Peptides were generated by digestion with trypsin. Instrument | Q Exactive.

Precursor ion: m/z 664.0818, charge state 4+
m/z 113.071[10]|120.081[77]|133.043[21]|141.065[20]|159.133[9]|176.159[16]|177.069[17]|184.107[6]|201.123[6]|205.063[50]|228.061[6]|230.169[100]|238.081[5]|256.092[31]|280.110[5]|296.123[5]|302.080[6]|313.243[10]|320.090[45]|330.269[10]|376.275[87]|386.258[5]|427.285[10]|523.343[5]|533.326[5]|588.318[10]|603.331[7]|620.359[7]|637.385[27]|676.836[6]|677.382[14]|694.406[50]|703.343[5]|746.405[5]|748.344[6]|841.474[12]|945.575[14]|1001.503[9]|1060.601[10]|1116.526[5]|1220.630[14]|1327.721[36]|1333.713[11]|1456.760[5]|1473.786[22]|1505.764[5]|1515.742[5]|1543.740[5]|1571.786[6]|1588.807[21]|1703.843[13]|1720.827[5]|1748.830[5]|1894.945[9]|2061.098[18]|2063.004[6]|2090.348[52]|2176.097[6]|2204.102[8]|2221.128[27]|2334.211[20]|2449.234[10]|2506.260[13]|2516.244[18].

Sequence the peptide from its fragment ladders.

A precursor at m/z 664.0818 with charge 4+ means a neutral mass of 2652.298 Da.

The y series is read from the C-terminus and starts from water plus a proton (19.018):
y1 376.275: +357.257 = K(+229.16)
y2 523.343: +147.068 = F
y3 637.385: +114.042 = N
y4 694.406: +57.021 = G
y5 841.474: +147.068 = F
y6 1001.503: +160.029 = C(+57.02)
y7 1116.526: +115.023 = D
y8 1473.786: +357.260 = K(+229.16)
y9 1588.807: +115.021 = D
y10 1703.843: +115.036 = D
y11 2061.098: +357.255 = K(+229.16)
y12 2221.128: +160.030 = C(+57.02)
y13 2334.211: +113.083 = L/I
y14 2449.234: +115.023 = D
y15 2506.260: +57.026 = G
End of the y ladder to MH+: 147.05 = M(+15.99)

b series, reading in from the N-terminus, initial value a proton (1.007):
b2 205.063: +204.056 = possibly G + M(+15.99)
b3 320.090: +115.027 = D

The peptide assignment is M(ox)GDLC(cam)K(tmt)DDK(tmt)DC(cam)FGNFK(tmt), for which the calculated mass is 2652.295 Da. These steps cannot tell L from I.

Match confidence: 99%
Labelled peaks: 120.081 (F immonium), 133.043 (C(cam) immonium), 141.065 (b2-CH4SO), 177.069 (a2), 205.063 (b2), 230.169 (cleaved tag), 256.092 (b3-CH4SO), 302.080 (b3-H2O), 320.090 (b3), 376.275 (y1), 523.343 (y2), 588.318 (internal K(tmt)DD), 620.359 (y3-NH3), 637.385 (y3), 677.382 (y4-NH3), 694.406 (y4), 703.343 (internal DDK(tmt)D), 746.405 (internal DLC(cam)K(tmt)), 748.344 (internal C(cam)K(tmt)DD), 841.474 (y5), 945.575 (internal K(tmt)DDK(tmt)), 1001.503 (y6), 1116.526 (y7), 1456.760 (y8-NH3), 1473.786 (y8), 1571.786 (y9-NH3), 1588.807 (y9), 1703.843 (y10), 1748.830 (b11-CH4SO), 2061.098 (y11), 2204.102 (y12-NH3), 2221.128 (y12), 2334.211 (y13), 2449.234 (y14), 2506.260 (y15)